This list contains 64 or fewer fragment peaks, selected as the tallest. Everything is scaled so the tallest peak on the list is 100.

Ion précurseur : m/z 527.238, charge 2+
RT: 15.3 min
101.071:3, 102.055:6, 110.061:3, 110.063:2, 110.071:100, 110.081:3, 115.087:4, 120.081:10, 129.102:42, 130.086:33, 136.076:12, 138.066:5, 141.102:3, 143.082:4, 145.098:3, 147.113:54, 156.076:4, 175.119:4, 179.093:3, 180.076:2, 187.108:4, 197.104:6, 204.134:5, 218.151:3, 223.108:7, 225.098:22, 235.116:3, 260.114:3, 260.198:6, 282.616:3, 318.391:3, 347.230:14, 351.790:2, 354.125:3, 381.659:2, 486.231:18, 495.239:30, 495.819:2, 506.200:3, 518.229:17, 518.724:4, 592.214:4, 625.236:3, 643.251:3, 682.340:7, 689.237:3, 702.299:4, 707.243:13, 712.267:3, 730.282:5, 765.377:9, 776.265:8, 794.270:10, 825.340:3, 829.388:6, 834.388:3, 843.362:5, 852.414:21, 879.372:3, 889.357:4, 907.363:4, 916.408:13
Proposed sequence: HSM[Oxidation]GYDSLK (very strong, 99%)
Mods: oxidation on M3
Matched intensity: 78%
Bonds covered: 7 of 8
Taxon: Homo sapiens
Order not shown by the fragments: G4-Y5
Ions assigned:
101.071:3 (unassigned), 102.055:6 (unassigned), 110.061:3 (unassigned), 110.063:2 (unassigned), 110.071:100 (H immonium), 110.081:3 (unassigned), 115.087:4 (unassigned), 120.081:10 (unassigned), 129.102:42 (y1-H2O), 130.086:33 (y1-NH3), 136.076:12 (Y immonium), 138.066:5 (unassigned), 141.102:3 (unassigned), 143.082:4 (unassigned), 145.098:3 (unassigned), 147.113:54 (y1), 156.076:4 (unassigned), 175.119:4 (unassigned), 179.093:3 (unassigned), 180.076:2 (unassigned), 187.108:4 (unassigned), 197.104:6 (a2), 204.134:5 (unassigned), 218.151:3 (unassigned), 223.108:7 (unassigned), 225.098:22 (b2), 235.116:3 (unassigned), 260.114:3 (unassigned), 260.198:6 (y2), 282.616:3 (unassigned), 318.391:3 (unassigned), 347.230:14 (y3), 351.790:2 (unassigned), 354.125:3 (b6^2), 381.659:2 (unassigned), 486.231:18 (unassigned), 495.239:30 (precursor-CH4SO^2), 495.819:2 (unassigned), 506.200:3 (unassigned), 518.229:17 (precursor-H2O^2), 518.724:4 (precursor-NH3^2), 592.214:4 (b5), 625.236:3 (unassigned), 643.251:3 (b6-CH4SO), 682.340:7 (y6), 689.237:3 (b6-H2O), 702.299:4 (unassigned), 707.243:13 (b6), 712.267:3 (unassigned), 730.282:5 (b7-CH4SO), 765.377:9 (y7-CH4SO), 776.265:8 (b7-H2O), 794.270:10 (b7), 825.340:3 (unassigned), 829.388:6 (y7), 834.388:3 (unassigned), 843.362:5 (b8-CH4SO), 852.414:21 (y8-CH4SO), 879.372:3 (a8), 889.357:4 (b8-H2O), 907.363:4 (b8), 916.408:13 (y8)

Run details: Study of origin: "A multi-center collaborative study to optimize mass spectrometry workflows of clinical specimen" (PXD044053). The sample originates from Homo sapiens. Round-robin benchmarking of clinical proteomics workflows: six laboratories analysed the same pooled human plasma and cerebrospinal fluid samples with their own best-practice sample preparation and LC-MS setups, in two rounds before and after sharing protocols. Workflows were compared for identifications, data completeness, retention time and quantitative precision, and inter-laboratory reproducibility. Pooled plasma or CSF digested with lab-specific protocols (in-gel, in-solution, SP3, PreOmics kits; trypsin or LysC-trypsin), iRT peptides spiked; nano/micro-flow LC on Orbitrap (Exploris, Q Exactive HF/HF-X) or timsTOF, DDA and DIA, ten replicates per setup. Enzyme used for proteolysis: trypsin. The fragmentation method was HCD.